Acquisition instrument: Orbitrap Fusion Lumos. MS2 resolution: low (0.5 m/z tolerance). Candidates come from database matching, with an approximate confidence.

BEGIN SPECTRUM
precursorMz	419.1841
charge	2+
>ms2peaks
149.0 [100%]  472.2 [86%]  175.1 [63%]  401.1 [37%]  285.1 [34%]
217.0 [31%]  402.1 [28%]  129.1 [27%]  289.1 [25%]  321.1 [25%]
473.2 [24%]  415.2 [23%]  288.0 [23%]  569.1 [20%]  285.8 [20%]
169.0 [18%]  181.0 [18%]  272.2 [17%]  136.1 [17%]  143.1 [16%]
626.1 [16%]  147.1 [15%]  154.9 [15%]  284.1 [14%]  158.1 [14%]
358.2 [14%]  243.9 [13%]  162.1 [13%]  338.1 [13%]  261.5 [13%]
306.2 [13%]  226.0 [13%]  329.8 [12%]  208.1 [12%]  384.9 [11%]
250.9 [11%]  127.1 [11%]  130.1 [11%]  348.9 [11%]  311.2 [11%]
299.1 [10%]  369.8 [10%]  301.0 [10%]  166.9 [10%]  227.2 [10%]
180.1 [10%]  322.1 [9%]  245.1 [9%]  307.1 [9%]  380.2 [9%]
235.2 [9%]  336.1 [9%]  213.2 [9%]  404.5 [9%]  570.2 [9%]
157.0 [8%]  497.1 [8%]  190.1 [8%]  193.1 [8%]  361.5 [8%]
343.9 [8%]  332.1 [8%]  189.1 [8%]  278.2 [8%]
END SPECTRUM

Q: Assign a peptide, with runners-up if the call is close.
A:
1) LGPGGGGS(ph)R (99%)

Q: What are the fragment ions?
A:
143.1: a2
175.1: y1
285.1: y7-H3PO4++
358.2: y4-H3PO4
415.2: y5-H3PO4
472.2: y6-H3PO4
473.2: y6-H3PO4 M+1

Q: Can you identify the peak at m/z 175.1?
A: Peak m/z 175.1 -> y1: the last residue (R), charge 1+.

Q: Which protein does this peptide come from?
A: Transmembrane protein 11, mitochondrial (Tmem11, Q8BK08), residues 9 to 17.

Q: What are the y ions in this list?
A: y1.